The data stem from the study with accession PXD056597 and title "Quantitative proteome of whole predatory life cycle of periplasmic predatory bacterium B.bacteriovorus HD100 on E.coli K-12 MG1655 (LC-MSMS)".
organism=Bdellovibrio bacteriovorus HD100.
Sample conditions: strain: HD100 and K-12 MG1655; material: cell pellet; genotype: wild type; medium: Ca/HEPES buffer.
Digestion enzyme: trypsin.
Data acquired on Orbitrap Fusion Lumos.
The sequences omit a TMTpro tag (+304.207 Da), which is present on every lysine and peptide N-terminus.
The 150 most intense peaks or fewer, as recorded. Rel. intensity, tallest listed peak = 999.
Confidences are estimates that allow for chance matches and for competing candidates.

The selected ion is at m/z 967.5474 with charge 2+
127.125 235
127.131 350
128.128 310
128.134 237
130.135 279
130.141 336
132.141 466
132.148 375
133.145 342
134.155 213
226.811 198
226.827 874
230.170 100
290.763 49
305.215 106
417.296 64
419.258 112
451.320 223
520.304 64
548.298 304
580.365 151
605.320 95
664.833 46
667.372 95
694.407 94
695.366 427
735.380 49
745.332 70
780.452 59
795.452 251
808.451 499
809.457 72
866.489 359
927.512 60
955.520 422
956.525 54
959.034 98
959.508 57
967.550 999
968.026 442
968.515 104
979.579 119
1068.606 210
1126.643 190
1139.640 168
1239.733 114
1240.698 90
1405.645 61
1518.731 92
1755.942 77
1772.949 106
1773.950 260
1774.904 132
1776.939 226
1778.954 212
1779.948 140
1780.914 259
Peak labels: 451.320 is y1; 580.365 is y2; 694.407 is y3; 795.452 is y4; 866.489 is y5; 979.579 is y6; 1126.643 is y7; 1239.733 is y8; 419.258 is b1; 548.298 is b2; 695.366 is b3; 808.451 is b4; 955.520 is b5; 1068.606 is b6; 1139.640 is b7; 1240.698 is b8; 520.304 is a2; 667.372 is a3; 959.034 is p-NH3 2+; 967.550 is p 2+; 305.215 is whole tag; 127.125 is reporter; 127.131 is reporter; 128.128 is reporter; 128.134 is reporter; 130.135 is reporter; 130.141 is reporter; 132.141 is reporter; 132.148 is reporter; 133.145 is reporter; 134.155 is reporter; 809.457 is b4 iso1; 956.525 is b5 iso1
Call: NEFIFIATNEK
Chance of being right: 0.99
Molecular formula: C77[13C]14H142N16[15N]4O25
Monoisotopic mass: 1933.0806 Da
Explained intensity: 69%
Cleavages seen: 10 of 10
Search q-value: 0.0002
Neutral mass: 1933.080 Da
Order not shown by the fragments: none